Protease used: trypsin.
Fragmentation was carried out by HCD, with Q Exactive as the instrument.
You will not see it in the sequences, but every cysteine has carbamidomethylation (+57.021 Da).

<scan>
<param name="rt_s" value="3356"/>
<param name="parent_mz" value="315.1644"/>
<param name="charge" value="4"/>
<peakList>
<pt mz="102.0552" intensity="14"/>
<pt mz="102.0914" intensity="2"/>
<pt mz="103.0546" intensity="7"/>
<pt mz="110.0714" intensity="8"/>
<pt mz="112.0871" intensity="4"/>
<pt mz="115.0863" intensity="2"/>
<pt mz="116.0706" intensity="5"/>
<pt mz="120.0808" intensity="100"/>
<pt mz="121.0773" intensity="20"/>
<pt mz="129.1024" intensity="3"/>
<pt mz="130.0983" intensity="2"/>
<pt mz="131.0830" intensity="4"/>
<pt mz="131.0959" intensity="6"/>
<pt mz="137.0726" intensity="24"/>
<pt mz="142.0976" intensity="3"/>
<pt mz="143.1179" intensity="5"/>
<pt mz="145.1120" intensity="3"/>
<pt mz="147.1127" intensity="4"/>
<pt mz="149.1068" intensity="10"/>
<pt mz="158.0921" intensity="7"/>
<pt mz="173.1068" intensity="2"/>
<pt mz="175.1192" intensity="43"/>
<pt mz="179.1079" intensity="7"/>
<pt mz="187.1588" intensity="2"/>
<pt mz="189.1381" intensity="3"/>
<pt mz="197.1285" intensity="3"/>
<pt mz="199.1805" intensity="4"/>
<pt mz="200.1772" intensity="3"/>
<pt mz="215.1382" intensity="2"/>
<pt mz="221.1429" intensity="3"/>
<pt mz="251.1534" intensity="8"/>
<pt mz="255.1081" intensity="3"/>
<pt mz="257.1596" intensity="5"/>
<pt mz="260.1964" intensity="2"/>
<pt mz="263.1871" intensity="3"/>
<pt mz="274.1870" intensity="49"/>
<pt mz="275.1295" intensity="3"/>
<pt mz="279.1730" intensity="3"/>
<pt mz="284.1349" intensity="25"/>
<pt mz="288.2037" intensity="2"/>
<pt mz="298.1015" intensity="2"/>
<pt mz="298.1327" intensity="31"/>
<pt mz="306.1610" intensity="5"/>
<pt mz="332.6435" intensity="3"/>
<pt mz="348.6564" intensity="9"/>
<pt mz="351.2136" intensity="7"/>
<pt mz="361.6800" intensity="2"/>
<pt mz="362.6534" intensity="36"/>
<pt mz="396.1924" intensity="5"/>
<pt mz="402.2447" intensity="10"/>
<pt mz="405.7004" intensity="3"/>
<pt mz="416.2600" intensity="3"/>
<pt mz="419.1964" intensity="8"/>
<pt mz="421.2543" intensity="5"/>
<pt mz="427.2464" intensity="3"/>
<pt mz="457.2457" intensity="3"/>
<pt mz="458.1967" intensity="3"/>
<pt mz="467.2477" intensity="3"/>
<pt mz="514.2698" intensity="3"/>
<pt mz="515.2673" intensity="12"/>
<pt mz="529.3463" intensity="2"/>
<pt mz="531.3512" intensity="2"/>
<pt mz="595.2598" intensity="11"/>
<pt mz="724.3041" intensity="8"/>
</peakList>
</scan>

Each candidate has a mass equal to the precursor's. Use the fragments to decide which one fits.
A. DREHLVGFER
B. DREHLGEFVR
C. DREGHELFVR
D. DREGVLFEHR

Chosen: C (DREGHELFVR).

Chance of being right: 0.99
Identified fragments: 102.0552 -> immonium E, 110.0714 -> immonium H, 112.0871 -> immonium R-NH3, 120.0808 -> immonium F, 158.0921 -> y1-NH3, 175.1192 -> y1, 255.1081 -> b2-NH3, 257.1596 -> y2-NH3, 274.1870 -> y2, 298.1327 -> b5++, 362.6534 -> b6++, 419.1964 -> b7++, 421.2543 -> y3, 458.1967 -> b4, 595.2598 -> b5, 724.3041 -> b6